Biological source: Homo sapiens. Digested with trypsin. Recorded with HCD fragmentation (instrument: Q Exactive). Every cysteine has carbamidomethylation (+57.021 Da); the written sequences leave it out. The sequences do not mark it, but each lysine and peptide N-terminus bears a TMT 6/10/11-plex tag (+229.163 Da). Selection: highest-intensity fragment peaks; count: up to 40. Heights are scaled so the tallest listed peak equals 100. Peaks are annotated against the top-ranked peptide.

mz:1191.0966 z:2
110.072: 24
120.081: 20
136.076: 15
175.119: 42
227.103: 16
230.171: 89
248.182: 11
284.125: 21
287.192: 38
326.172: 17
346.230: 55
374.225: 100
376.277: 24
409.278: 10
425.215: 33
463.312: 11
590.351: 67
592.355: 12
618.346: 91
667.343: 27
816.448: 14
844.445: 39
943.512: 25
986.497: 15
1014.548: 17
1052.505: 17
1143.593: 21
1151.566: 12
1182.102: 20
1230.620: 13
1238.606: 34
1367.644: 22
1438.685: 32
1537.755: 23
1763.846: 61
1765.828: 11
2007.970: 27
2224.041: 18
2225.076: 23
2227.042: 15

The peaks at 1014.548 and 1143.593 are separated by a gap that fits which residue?
The interval measures 129.045 and matches glutamate (E), residue mass 129.043.

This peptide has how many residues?
It has 19 residues.

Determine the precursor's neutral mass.
Result 2380.179 Da; calc: (m/z − 1.00728) × 2.

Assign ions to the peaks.
175.119 is y(1)+ +R, 425.215 is y(3)+ +SY, 667.343 is y(5)+ +LE, 1052.505 is y(8)+ +QQE, 1151.566 is y(9)+ +V, 1238.606 is y(10)+ +S, 1367.644 is y(11)+ +E, 1438.685 is y(12)+ +A, 1537.755 is y(13)+ +V, 1763.846 is y(15)+ +PE, 2007.970 is y(17)+ +PF, 287.192 is b(1)+ +G, 374.225 is b(2)+ +S, 618.346 is b(4)+ +PF, 844.445 is b(6)+ +PE, 943.512 is b(7)+ +V, 1014.548 is b(8)+ +A, 1143.593 is b(9)+ +E, 1230.620 is b(10)+ +S, 346.230 is a(2)+, 590.351 is a(4)+, 816.448 is a(6)+, 1182.102 is prec-H2O++, 227.103 is PE internal, 326.172 is PEV internal, 120.081 is imm. F, 136.076 is imm. Y, 230.171 is intact tag

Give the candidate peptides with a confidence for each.
GSPFPEVAESVQQELESYR
Estimated probability: 0.99
Other possibilities: none in contention

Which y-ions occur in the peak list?
y1, y3, y5, y8, y9, y10, y11, y12, y13, y15 and y17.

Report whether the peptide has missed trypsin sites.
It has none.

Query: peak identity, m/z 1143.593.
m/z 1143.593 corresponds to b(9)+, i.e. the first 9 residues (GSPFPEVAE), charge 1+.